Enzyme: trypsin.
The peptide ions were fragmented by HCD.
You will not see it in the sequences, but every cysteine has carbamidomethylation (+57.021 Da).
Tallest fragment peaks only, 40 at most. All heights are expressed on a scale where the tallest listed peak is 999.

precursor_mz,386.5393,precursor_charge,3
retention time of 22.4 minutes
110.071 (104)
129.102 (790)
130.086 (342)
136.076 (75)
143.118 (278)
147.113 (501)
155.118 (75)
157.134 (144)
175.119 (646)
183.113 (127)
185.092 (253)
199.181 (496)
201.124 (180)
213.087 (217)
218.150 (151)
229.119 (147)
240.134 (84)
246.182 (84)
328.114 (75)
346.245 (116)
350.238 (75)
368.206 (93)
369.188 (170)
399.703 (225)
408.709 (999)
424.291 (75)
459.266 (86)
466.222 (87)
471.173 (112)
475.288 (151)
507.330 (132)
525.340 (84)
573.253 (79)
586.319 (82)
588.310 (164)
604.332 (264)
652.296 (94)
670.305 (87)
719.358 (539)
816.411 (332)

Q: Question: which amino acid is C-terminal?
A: K, lysine.

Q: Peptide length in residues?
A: It has 10 residues.

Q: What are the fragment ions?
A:
147.113: y1 +K
218.150: y2 +A
346.245: y3 +K
475.288: y4 +E
604.332: y5 +E
719.358: y6 +D
816.411: y7 +P
408.709: y7++
466.222: y8++ +D
129.102: y1-H2O
130.086: y1-NH3
201.124: y2-NH3
586.319: y5-H2O
399.703: y7-H2O++
199.181: a2
185.092: int(DP-CO)
213.087: int(DP)
229.119: int(ID)
328.114: int(DPD)
471.173: int(PDEE)
670.305: int(PDEEKA)

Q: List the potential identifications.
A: IIDPDEEKAK (confident)

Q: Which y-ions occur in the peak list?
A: y1, y2, y3, y4, y5, y6, y7 and y8.

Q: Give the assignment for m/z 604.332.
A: Identity of m/z 604.332: y5 - the last 5 residues (EEKAK), charge 1+.